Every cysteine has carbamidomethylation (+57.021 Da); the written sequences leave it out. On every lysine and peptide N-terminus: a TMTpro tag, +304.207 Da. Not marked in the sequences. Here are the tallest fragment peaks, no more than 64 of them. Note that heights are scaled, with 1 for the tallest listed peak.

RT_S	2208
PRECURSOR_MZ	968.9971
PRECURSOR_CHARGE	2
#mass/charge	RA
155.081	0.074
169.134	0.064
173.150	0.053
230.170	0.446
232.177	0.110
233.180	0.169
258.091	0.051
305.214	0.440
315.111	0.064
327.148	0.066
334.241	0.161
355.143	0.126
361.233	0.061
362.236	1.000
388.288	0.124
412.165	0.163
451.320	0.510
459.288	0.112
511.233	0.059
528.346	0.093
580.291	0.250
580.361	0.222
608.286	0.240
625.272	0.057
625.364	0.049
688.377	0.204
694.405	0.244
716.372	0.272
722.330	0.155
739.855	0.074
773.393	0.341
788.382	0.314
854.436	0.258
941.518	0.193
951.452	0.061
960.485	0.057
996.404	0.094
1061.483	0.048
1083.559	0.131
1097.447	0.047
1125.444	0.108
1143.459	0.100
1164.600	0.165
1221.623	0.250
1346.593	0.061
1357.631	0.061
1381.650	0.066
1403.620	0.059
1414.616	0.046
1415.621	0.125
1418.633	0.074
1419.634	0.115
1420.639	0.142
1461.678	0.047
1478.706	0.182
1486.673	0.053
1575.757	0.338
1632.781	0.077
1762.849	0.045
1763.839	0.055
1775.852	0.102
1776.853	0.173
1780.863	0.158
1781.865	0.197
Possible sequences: {"GPPCGPVNCNEK": 0.99}
Mods: only the fixed ones
Precursor mass error: +0.2 ppm
Bonds covered: 9 of 11
From protein: Proteasome activator complex subunit 1 (PSME1, Q06323)
Protein positions: 98-109
Species: Homo sapiens
Assigned peaks:
y1	451.320
y2	580.361
y3	694.405
y4	854.436
y7	1164.600
y8	1221.623
y9	1381.650
y10	1478.706
y10++	739.855
y11	1575.757
y11++	788.382
b1	362.236
b2	459.288
b4	716.372
b5	773.393
b8	1083.559
b10	1357.631
b11	1486.673
y5-NH3	951.452
y10-NH3	1461.678
a1	334.241
a3	528.346
a4	688.377
precursor-NH3++	960.485
internal-GP	155.081
internal-PC	258.091
internal-PCG	315.111
internal-PPC	355.143
internal-PPCG	412.165
internal-PCGPV	511.233
internal-PPCGPV	608.286
internal-PCGPVN	625.272
tag ion	305.214

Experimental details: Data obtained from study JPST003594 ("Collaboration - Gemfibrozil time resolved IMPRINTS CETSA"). The sample was obtained from Homo sapiens. Recorded for this sample: strain: PC3; fraction: 8. Proteins were digested with trypsin. The fragmentation method was HCD, and the measurements were made on Q Exactive.